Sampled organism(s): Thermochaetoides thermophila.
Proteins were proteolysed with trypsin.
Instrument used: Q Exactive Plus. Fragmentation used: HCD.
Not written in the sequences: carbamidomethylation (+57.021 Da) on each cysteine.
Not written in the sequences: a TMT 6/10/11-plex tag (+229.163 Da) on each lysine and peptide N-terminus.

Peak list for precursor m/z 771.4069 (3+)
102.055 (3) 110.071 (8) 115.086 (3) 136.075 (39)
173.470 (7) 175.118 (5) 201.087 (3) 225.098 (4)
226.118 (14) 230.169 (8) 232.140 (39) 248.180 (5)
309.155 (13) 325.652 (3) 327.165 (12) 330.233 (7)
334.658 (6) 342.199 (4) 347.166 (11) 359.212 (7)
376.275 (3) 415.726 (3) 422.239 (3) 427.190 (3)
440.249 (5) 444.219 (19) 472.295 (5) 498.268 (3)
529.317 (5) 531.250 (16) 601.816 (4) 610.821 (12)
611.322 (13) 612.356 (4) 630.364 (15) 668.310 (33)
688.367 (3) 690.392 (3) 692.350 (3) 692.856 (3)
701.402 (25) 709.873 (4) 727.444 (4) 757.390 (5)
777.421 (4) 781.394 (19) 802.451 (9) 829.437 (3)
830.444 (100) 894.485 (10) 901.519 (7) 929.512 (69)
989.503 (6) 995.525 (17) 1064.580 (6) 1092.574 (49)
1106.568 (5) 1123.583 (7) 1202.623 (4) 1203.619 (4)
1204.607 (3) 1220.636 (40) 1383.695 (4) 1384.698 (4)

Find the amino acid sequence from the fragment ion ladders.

Since the precursor at m/z 771.4069 has charge 3+, its neutral mass is 2311.199 Da.

y series, read from the C-terminus, beginning at water plus a proton (19.018):
y1 175.118: +156.100 = R
y2 232.140: +57.022 = G
y3 347.166: +115.026 = a mass that would fit D
y4 444.219: +97.053 = P
y5 531.250: +87.031 = S
y6 668.310: +137.060 = H
y7 781.394: +113.084 = L/I
y8 894.485: +113.091 = L/I
y9 995.525: +101.040 = T
y10 1123.583: +128.058 = Q
y11 1220.636: +97.053 = P
y12 1383.695: +163.059 = Y
How far from the last y ion to MH+? 928.51 = an unread stretch

b ions, from the N-terminus, starting at a proton (1.007):
b1 359.212: +358.205 = E with the terminal +229.16
b2 472.295: +113.083 = L/I
b3 529.317: +57.022 = G
b4 630.364: +101.047 = T
b5 701.402: +71.038 = A
b6 830.444: +129.042 = E
b7 929.512: +99.068 = V
b8 1092.574: +163.062 = Y

What the steps support is ELGTAEVYPQTLLHSP{115.026}GR; they leave the rest open. L = Leu or Ile.

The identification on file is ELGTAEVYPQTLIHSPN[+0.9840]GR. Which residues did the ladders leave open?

Gap 115.026 -> N[+0.9840] (115.027)
The peptide's calculated mass is 2311.201 Da.

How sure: 0.99
Peak annotations:
  175.12 y1
  232.14 y2
  347.17 y3
  444.22 y4
  531.25 y5
  668.31 y6
  334.66 y6^2
  781.39 y7
  894.49 y8
  995.53 y9
  498.27 y9^2
  1123.58 y10
  1220.64 y11
  610.82 y11^2
  1383.70 y12
  692.35 y12^2
  359.21 b1
  472.30 b2
  529.32 b3
  630.36 b4
  701.40 b5
  830.44 b6
  929.51 b7
  1092.57 b8
  427.19 y4-NH3
  325.65 y6-H2O^2
  1202.62 y11-H2O
  1203.62 y11-NH3
  601.82 y11-H2O^2
  612.36 b4-H2O
  802.45 a6
  901.52 a7
  1064.58 a8
  201.09 internal-AE
  225.10 internal-HS
  226.12 internal-PQ
  309.16 internal-PQT-H2O
  327.17 internal-PQT
  440.25 internal-PQTL
  690.39 internal-PQTLIH
  102.06 Imm-E
  110.07 Imm-H
  136.08 Imm-Y
  230.17 tag ion
  611.32 y11^2+i
  692.86 y12^2+i
  1384.70 y12+i